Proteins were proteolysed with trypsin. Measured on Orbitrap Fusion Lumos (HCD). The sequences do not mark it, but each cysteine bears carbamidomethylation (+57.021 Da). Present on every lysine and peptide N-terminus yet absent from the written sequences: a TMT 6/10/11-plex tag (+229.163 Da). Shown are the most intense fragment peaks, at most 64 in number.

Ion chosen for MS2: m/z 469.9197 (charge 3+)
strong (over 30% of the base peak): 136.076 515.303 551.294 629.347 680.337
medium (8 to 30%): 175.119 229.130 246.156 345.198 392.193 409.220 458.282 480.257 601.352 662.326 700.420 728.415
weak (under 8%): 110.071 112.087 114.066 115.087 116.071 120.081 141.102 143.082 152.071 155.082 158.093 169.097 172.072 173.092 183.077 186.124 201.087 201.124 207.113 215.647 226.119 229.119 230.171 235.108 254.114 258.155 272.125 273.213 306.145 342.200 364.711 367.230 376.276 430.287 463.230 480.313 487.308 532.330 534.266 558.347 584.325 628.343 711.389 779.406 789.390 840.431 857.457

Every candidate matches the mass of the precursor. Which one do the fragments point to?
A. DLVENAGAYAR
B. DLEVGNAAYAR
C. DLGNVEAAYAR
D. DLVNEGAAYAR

Final answer: C, DLGNVEAAYAR.

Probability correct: 99%
Fragment matches:
629.35 b4
551.29 y5
515.30 b3
680.34 y6
136.08 imm Y
480.26 y4
458.28 b2
601.35 a4
175.12 y1
409.22 y3
345.20 b1
728.42 b5
229.13 y2-NH3
662.33 y6-H2O
246.16 y2
700.42 a5
392.19 y3-NH3
207.11 int AY-CO
235.11 int AY
306.15 int AAY
158.09 y1-NH3
430.29 a2
230.17 intact tag
115.09 int AA-CO
272.13 int EAA
172.07 int GN
201.12 int VE-CO
857.46 b6
201.09 int EA
229.12 int VE
779.41 y7
173.09 int EA-CO
711.39 b5-NH3
840.43 b6-NH3
112.09 imm R-NH3
143.08 int AA
463.23 y4-NH3
487.31 a3
183.08 int EA-H2O
254.11 int EAA-H2O
534.27 y5-NH3